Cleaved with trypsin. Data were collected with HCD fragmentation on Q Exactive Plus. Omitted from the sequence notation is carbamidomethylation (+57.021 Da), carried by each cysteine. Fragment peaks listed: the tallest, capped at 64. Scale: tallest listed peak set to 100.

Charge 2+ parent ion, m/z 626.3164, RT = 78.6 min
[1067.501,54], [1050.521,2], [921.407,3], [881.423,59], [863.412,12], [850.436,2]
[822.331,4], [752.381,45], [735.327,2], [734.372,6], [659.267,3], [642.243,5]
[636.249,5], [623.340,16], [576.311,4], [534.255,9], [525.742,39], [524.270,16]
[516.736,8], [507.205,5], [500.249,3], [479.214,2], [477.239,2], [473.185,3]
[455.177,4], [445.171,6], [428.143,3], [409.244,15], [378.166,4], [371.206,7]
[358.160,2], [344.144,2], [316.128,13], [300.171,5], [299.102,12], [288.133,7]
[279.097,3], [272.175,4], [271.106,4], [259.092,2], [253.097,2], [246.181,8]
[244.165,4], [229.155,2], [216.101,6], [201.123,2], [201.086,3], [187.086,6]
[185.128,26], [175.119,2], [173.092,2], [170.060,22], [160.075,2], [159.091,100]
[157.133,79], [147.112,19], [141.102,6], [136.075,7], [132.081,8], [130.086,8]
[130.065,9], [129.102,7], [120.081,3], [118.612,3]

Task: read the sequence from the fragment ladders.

A precursor at m/z 626.3164 with charge 2+ means a neutral mass of 1250.618 Da.

Starting from water plus a proton (19.018), the y series reads from the C-terminus:
y1 147.112: +128.094 = K
y2 246.181: +99.069 = V
y3 409.244: +163.063 = Y
y4 524.270: +115.026 = D
y5 623.340: +99.070 = V
y6 752.381: +129.041 = E
y7 881.423: +129.042 = E
y8 1067.501: +186.078 = W
MH+ exceeds the last y ion by 184.12, corresponding to possibly A + L/I (order not shown)

Start at 1.007 (a proton) and follow the b series from the N-terminus:
b2 185.128: +184.121 = possibly A + L/I (order not shown)
b3 371.206: +186.078 = W
b4 500.249: +129.043 = E

Putting the steps together: {184.121}WEEVDYVK. This is not a full sequence.

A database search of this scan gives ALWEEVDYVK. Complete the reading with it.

184.121 Da is AL, whose residues add up to 184.121.
Calculated mass 1250.618 Da; observed 1250.618 Da.

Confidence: almost certain
Assignments: y1-H2O+ 129.102, y1-NH3+ 130.086, imm(Y) 136.075, y1+ 147.112, a2+ 157.133, imm(W) 159.091, b2+ 185.128, y2-NH3+ 229.155, y2+ 246.181, EE internal 259.092, LW-CO internal 272.175, DY internal 279.097, WE-CO internal 288.133, LW internal 300.171, WE internal 316.128, EVD internal 344.144, EEV internal 358.160, b3+ 371.206, VDY internal 378.166, y3+ 409.244, WEE internal 445.171, EEVD internal 473.185, b4+ 500.249, EVDY internal 507.205, y4+ 524.270, y8-NH3++ 525.742, y8++ 534.255, y5+ 623.340, y6-H2O+ 734.372, y6+ 752.381, y7-H2O+ 863.412, y7+ 881.423, y8+ 1067.501